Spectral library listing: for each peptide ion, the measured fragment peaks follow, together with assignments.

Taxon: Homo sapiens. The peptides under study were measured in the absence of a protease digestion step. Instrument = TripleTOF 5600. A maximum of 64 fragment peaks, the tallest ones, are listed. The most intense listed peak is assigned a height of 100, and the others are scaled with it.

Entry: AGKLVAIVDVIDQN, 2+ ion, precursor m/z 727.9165
129.100|30.64
133.068|24.58
219.133|21.33
223.112|29.91
244.091|54.25 [y2-NH3]
312.160|20.81
313.214|22.24
314.161|31.15
316.128|45.65
359.155|40.84
369.246|31.88
370.247|39.50 [b4]
373.165|41.09
376.158|22.71 [y3]
384.173|22.89
398.224|22.46
427.273|28.03
429.206|23.36
434.262|23.41 [b9 2+]
441.302|32.89
453.118|28.32
469.312|71.29 [b5]
489.215|23.95 [y4]
540.352|78.71 [b6]
543.275|53.86
568.382|25.90
603.345|20.54
612.371|20.12
614.377|21.62
624.311|20.21
650.321|25.51
653.433|66.94 [b7]
655.367|43.70 [y12-NH3 2+]
656.397|51.12
752.508|90.14 [b8]
760.366|45.14
771.454|26.68
774.330|21.37
803.451|21.61
815.458|21.69
821.420|26.61
822.962|39.40
867.540|100.00 [b9]
900.473|36.89
918.447|22.50
937.487|22.64
938.602|22.66 [a10]
943.439|34.03
966.635|51.46 [b10]
976.485|40.99
989.502|85.64
1009.458|31.25
1071.507|20.32
1079.716|29.69 [b11]
1086.491|20.48
1104.585|28.78
1139.555|84.77
1194.733|24.65 [b12]
1477.799|26.83
1513.854|30.27
1737.949|21.64
1758.900|39.40
1771.965|21.85
1975.757|23.03
Estimated confidence: 99%